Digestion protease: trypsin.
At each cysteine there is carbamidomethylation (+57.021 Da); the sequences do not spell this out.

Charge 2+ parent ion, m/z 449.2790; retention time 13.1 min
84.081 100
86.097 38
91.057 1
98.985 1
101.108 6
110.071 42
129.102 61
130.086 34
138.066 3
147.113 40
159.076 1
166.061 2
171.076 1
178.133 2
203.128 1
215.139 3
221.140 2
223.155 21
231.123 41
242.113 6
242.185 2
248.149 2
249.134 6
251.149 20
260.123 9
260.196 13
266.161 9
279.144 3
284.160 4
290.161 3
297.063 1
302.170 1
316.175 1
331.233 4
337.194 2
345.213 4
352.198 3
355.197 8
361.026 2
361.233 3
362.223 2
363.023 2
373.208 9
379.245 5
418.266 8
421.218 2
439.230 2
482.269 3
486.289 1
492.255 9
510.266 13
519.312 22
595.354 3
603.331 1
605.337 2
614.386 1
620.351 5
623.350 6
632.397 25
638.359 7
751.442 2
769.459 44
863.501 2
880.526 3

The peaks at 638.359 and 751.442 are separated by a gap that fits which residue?
That is a gap of 113.083, so it matches leucine or isoleucine (L/I) (residue mass 113.084).

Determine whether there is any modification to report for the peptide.
Nope.

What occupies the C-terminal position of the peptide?
K = lysine.

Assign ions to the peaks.
147.11 is y1 +K; 260.20 is y2 +L; 331.23 is y3 +A; 418.27 is y4 +S; 519.31 is y5 +T; 632.40 is y6 +I; 769.46 is y7 +H; 266.16 is b2 +KH; 379.25 is b3 +I; 638.36 is b6 +TSA; 751.44 is b7 +L; 129.10 is y1-H2O; 130.09 is y1-NH3; 242.19 is y2-H2O; 614.39 is y6-H2O; 248.15 is b2-H2O; 249.13 is b2-NH3; 361.23 is b3-H2O; 620.35 is b6-H2O; 101.11 is a1; 159.08 is SA internal; 215.14 is IT internal; 223.16 is HI-CO internal; 242.11 is TSA-H2O internal; 251.15 is HI internal; 260.12 is TSA internal; 284.16 is ITS-H2O internal; 302.17 is ITS internal; 352.20 is HIT internal; 373.21 is ITSA internal; 439.23 is HITS internal; 84.08 is K-NH3 immonium; 86.10 is L/I immonium; 110.07 is H immonium

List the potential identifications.
* KHITSALK [99%]